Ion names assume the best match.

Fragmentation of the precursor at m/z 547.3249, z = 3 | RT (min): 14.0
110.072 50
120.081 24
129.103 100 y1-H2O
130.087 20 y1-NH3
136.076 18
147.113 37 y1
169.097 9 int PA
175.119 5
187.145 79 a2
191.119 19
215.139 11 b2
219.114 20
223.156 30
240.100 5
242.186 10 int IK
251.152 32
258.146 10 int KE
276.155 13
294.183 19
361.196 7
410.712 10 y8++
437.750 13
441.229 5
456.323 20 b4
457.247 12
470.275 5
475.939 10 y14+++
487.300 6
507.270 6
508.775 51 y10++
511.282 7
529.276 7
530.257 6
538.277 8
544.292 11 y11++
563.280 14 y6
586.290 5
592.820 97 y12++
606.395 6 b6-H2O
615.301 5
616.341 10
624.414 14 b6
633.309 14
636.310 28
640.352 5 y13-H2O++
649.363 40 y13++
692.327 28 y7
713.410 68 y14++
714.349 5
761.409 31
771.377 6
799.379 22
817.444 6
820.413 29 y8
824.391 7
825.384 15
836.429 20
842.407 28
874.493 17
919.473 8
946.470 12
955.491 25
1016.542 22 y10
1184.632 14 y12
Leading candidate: TIKLPAPVKEGNSSAK [fairly high]
Molecular formula: C72H126N20O23
Calculated mass: 1638.9305 Da
Matched intensity: 55%
Bond coverage: 9 of 15
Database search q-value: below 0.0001
Taxon: Methanococcus maripaludis
Observed mass: 1638.953 Da
Likely interfering peptide: HLQQEYFK (2+), giving 251.152 [b2] | 294.183 [y2] | 457.247 [y3] | 507.270 [b4] | 586.290 [y4] | 636.310 [b5] | 714.349 [y5] | 799.379 [b6] | 842.407 [y6] | 955.491 [y7]

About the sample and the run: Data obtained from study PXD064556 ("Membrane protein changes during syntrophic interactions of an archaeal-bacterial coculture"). The study covers Nitratidesulfovibrio vulgaris str. Hildenborough and Methanococcus maripaludis S2. Conditions of this sample: material: whole cells; medium: CCMA medium, anaerobic, 37 °C; time: stationary phase. Proteins were proteolysed with trypsin. The instrument was Orbitrap Exploris 480, and the fragmentation method was HCD.